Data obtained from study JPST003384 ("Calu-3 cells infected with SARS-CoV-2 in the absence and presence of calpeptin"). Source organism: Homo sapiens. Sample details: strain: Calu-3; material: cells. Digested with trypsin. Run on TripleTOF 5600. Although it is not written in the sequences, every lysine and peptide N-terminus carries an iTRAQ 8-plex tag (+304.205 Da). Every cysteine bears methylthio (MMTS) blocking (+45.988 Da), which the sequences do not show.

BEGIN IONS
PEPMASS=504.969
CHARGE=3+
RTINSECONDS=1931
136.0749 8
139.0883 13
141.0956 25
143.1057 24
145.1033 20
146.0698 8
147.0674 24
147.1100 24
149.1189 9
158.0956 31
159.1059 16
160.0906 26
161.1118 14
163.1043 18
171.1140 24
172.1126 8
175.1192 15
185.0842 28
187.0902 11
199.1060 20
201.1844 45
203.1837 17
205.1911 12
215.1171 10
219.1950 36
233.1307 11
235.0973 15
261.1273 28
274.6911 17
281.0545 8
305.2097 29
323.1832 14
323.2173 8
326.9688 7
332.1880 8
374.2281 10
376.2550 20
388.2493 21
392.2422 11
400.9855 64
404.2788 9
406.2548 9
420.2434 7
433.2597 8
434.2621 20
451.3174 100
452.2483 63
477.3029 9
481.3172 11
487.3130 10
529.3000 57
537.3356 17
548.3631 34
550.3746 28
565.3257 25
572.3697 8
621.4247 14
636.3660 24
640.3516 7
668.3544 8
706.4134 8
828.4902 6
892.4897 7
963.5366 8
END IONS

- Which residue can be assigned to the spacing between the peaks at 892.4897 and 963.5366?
  The step is 71.0469; alanine (A) has residue mass 71.0371 and matches it.

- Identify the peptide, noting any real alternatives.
  M(ox)LAQQAVK
Certainty: high, 95%
Also possible: none

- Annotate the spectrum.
  y1 451.3174
b1 452.2483
a2 537.3356
b2 565.3257
b3-64 572.3697
y3 621.4247
b3 636.3660
b5-64 828.4902
b5 892.4897
b6 963.5366